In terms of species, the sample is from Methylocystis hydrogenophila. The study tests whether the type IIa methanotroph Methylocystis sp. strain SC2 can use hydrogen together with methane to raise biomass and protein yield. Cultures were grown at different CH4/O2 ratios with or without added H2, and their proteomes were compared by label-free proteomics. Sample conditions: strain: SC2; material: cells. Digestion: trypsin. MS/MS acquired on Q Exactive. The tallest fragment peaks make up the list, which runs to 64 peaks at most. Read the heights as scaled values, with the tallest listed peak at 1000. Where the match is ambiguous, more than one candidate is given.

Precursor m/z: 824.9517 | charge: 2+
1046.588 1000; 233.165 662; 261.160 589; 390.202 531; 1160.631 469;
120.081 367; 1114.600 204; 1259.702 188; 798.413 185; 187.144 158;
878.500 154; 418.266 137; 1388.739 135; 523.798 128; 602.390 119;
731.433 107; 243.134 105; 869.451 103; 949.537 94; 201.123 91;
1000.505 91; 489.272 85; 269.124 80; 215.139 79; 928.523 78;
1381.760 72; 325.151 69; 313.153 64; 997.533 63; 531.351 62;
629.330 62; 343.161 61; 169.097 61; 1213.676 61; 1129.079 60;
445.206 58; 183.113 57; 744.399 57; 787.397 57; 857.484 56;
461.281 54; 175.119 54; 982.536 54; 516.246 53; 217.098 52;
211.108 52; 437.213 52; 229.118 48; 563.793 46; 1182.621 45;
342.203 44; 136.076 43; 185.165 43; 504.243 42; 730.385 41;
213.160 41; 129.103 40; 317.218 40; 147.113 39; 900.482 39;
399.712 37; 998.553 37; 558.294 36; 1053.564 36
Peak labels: 147.113 y1 +K; 317.218 y3 +GL; 418.266 y4 +T; 531.351 y5 +I; 602.390 y6 +A; 731.433 y7 +E; 878.500 y8 +F; 949.537 y9 +A; 1046.588 y10 +P; 523.798 y10²⁺; 1160.631 y11 +N; 1259.702 y12 +V; 1388.739 y13 +E; 261.160 b2 +FL; 390.202 b3 +E; 489.272 b4 +V; 129.103 y1-H2O; 233.165 a2; 169.097 int PA; 187.144 int IT-CO; 201.123 int EV-CO; 211.108 int EV-H2O; 215.139 int IT; 229.118 int EV; 243.134 int LE; 325.151 int EVN-H2O; 342.203 int LEV; 343.161 int EVN; 445.206 int PAFE; 516.246 int PAFEA; 629.330 int PAFEAI; 120.081 imm. F
Proposed peptides:
1. FLEVNPAFEAITGLK (very high)
PTMs: none
Mass error: +1.0 ppm
Share of listed intensity explained: 74%
Neutral mass: 1647.889 Da